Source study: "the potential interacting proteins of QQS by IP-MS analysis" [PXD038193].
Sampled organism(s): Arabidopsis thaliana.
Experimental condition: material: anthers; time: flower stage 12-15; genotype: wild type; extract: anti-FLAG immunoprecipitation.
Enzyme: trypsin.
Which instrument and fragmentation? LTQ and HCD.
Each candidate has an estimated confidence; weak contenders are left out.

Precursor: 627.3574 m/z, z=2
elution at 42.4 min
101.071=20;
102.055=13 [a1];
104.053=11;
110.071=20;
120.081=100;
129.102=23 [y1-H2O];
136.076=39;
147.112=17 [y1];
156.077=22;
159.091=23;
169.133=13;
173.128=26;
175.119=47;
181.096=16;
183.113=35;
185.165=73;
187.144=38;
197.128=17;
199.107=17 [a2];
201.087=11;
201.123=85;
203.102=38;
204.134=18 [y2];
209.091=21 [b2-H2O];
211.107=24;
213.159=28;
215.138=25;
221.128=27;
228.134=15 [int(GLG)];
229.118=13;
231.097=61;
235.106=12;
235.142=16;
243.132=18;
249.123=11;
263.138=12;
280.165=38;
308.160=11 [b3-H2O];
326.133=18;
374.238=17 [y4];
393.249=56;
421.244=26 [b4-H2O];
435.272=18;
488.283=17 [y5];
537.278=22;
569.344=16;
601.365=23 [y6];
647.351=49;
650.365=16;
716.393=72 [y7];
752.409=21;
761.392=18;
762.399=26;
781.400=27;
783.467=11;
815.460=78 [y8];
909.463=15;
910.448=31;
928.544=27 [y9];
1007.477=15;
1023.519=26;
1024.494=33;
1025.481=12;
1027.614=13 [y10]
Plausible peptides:
1) EPVIVDLNGLGK [99%]
Mods: none | Calculated mass: 1252.7027 Da | Precursor mass error: -2.0 ppm | Matched intensity: 23% | Order taken from the database: E1-P2, G9-L10